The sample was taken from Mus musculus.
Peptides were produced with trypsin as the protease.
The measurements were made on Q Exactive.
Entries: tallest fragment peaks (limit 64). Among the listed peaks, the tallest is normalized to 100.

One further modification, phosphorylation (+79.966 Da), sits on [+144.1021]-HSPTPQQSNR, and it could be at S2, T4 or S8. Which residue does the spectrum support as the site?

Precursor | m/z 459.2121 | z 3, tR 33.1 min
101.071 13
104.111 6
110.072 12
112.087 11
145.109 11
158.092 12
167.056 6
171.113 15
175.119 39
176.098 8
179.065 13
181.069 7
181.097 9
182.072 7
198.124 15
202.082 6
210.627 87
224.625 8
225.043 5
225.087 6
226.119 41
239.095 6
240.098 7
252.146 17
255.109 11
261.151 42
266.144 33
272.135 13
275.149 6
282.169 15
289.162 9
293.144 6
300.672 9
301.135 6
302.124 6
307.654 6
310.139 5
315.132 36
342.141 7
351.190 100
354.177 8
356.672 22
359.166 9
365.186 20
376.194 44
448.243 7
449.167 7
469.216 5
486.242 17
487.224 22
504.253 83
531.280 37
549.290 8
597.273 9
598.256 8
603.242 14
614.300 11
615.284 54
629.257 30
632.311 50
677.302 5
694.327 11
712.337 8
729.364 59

Localization to S2 is in line with b2 2+ at 225.087 and b2 at 449.167; localization to T4 is not. The ions y4 at 504.253, y5 at 632.311 and y6 at 729.364 fit S2 and not S8. The modification sits at S2, so the peptide is [+144.1021]-HS[+79.9663]PTPQQSNR.

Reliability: 99%
Ions assigned:
- 101.07: Q immonium
- 110.07: H immonium
- 112.09: R-NH3 immonium
- 145.11: tag ion
- 158.09: y1-NH3
- 175.12: y1
- 176.10: b2-H3PO4 2+
- 198.12: internal PQ-CO
- 202.08: internal SN
- 224.63: b3-H3PO4 2+
- 225.09: b2 2+
- 226.12: internal PQ
- 272.14: y2-NH3
- 275.15: b4-H3PO4 2+
- 282.17: b1
- 289.16: y2
- 307.65: y5-H2O 2+
- 315.13: b4-H2O 2+
- 351.19: b2-H3PO4
- 354.18: internal PQQ
- 356.67: y6-NH3 2+
- 359.17: y3-NH3
- 365.19: y6 2+
- 376.19: y3
- 448.24: b3-H3PO4
- 449.17: b2
- 486.24: y4-H2O
- 487.22: y4-NH3
- 504.25: y4
- 549.29: b4-H3PO4
- 614.30: y5-H2O
- 615.28: y5-NH3
- 629.26: b4-H2O
- 632.31: y5
- 712.34: y6-NH3
- 729.36: y6